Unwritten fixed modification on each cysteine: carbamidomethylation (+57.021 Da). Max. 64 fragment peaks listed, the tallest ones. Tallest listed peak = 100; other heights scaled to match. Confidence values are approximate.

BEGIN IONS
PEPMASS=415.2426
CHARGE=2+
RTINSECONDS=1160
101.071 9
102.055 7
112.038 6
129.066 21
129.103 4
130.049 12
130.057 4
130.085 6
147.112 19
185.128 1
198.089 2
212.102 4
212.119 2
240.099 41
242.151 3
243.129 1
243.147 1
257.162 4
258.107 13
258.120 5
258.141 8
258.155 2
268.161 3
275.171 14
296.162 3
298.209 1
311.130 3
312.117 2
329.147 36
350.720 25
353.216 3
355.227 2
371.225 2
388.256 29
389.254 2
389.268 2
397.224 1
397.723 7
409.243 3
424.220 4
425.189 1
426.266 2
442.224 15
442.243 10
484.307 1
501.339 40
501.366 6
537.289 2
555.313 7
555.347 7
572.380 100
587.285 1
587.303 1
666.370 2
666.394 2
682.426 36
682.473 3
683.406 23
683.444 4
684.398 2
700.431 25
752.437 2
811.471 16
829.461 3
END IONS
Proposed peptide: (ac)-SQAILQK
Probability correct: 0.99
PTMs: acetylation on the N-terminus | Formula: C36H64N10O12 | Monoisotopic mass: 828.4705 Da | Precursor mass error: +0.2 ppm | Share of listed intensity explained: 73% | Protein match: Dynein light chain type 1 (X801_06002, A0A1S8WUD9) | Location: 2-8 | Protein's organism: Opisthorchis viverrini | Neutral mass: 828.471 Da
Matched peaks:
ion	m/z
imm(Q)	101.07
a1	102.06
y1-H2O	129.10
b1	130.05
y1-NH3	130.09
y1	147.11
internal-AI	185.13
b2-H2O	240.10
internal-LQ	242.15
y2-H2O	257.16
b2	258.11
y2-NH3	258.14
y2	275.17
b3-H2O	311.13
b3-NH3	312.12
b3	329.15
y6(2+)	350.72
y3-NH3	371.23
y3	388.26
b4-H2O	424.22
b4	442.22
y4-NH3	484.31
y4	501.34
b5	555.31
y5-NH3	555.35
y5	572.38
y6-NH3	683.41
y6	700.43

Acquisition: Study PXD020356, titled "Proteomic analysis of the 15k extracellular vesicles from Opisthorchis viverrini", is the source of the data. Sample organism: Opisthorchis viverrini. The sample: material: extracellular vesicles pelleting at 15,000 g (microvesicles); extract: EV cargo (luminal) proteins. Digestion enzyme: trypsin. Measured on TripleTOF 6600.